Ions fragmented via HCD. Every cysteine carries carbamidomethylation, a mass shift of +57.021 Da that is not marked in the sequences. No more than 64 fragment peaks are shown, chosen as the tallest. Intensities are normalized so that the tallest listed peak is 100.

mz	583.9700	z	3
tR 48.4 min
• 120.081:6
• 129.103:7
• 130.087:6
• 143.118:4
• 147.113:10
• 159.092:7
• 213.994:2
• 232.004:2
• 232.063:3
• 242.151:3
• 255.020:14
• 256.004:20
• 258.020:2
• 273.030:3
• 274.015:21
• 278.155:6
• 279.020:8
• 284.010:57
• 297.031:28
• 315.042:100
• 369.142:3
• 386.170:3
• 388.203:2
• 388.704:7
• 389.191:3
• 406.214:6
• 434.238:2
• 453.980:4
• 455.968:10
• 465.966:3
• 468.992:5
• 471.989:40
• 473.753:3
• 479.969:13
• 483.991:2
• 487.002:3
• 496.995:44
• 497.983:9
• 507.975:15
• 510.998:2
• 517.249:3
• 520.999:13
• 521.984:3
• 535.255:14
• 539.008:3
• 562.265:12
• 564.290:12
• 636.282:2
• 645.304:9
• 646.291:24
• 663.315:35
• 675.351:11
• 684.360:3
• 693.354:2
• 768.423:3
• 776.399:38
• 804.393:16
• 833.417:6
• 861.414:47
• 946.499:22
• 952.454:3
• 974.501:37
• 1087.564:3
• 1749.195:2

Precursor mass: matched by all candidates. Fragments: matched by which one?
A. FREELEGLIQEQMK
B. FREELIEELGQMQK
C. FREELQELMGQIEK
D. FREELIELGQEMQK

A
The b and y ions that match come to 14 for A, 5 for B, 3 for C and 8 for D.

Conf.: 0.99
Marked peaks:
mz,ion
120.081,immonium F
129.103,y1-H2O+
130.087,y1-NH3+
147.113,y1+
278.155,y2+
386.170,int QEQ
388.203,y3-H2O+
388.704,y6++
389.191,y3-NH3+
406.214,y3+
473.753,y8++
517.249,y4-H2O+
535.255,y4+
562.265,b4+
645.304,y5-H2O+
646.291,y5-NH3+
663.315,y5+
675.351,b5+
776.399,y6+
804.393,b6+
833.417,a7+
861.414,b7+
946.499,y8+
974.501,b8+